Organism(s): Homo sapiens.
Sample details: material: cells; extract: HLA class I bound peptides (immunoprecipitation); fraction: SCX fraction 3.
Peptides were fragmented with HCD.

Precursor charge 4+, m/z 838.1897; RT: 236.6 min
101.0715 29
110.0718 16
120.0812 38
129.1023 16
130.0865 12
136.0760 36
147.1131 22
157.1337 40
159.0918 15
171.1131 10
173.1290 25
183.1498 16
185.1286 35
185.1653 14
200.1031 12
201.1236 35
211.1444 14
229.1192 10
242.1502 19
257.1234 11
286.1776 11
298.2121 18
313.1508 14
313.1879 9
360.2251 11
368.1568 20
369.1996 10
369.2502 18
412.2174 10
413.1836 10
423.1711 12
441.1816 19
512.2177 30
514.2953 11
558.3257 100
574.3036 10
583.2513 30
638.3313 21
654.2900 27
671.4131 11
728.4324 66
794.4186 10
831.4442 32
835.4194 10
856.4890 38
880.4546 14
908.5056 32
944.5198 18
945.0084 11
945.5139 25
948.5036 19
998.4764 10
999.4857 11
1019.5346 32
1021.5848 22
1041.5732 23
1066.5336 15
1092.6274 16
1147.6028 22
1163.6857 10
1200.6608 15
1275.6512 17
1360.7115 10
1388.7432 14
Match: ALTMFRDIAQQLQATC[Carbamidomethyl]TSLGSSIQGLPTNVK
Match confidence: almost certain
Molecular formula: C143H241N41O47S2; Precursor error: +3.8 ppm; Explained intensity: 63%; Protein match: Perilipin-3 (PLIN3, O60664); Location: 326-356; Organism: Homo sapiens; Observed mass: 3348.730 Da; Residues the ladder does not order: A1-L2, M4-D7, Q13-A14, C16-L19, G20-I23, P27-T28, N29-V30
Peak assignments:
101.0715 29 Imm-Q
110.0718 16 ?
120.0812 38 Imm-F
129.1023 16 y1-H2O
130.0865 12 y1-NH3
136.0760 36 ?
147.1131 22 y1
157.1337 40 a2
159.0918 15 ?
171.1131 10 int(LG)
173.1290 25 int(SL-CO)
183.1498 16 int(LP-CO)
185.1286 35 b2
185.1653 14 ?
200.1031 12 int(AQ)
201.1236 35 int(SL)
211.1444 14 int(LP)
229.1192 10 int(DI)
242.1502 19 int(QL)
257.1234 11 int(QQ)
286.1776 11 b3
298.2121 18 ?
313.1508 14 int(PTN)
313.1879 9 int(IAQ)
360.2251 11 y3
368.1568 20 ?
369.1996 10 ?
369.2502 18 ?
412.2174 10 int(PTNV)
413.1836 10 ?
423.1711 12 ?
441.1816 19 ?
512.2177 30 ?
514.2953 11 ?
558.3257 100 y5
574.3036 10 b10++
583.2513 30 ?
638.3313 21 b11++
654.2900 27 ?
671.4131 11 y6
728.4324 66 y7
794.4186 10 b14++
831.4442 32 y16++
835.4194 10 b7
856.4890 38 y8
880.4546 14 ?
908.5056 32 ?
944.5198 18 ?
945.0084 11 ?
945.5139 25 ?
948.5036 19 b8
998.4764 10 ?
999.4857 11 ?
1019.5346 32 b9
1021.5848 22 ?
1041.5732 23 ?
1066.5336 15 b19-H2O++
1092.6274 16 ?
1147.6028 22 b10
1163.6857 10 ?
1200.6608 15 y12
1275.6512 17 b11
1360.7115 10 ?
1388.7432 14 b12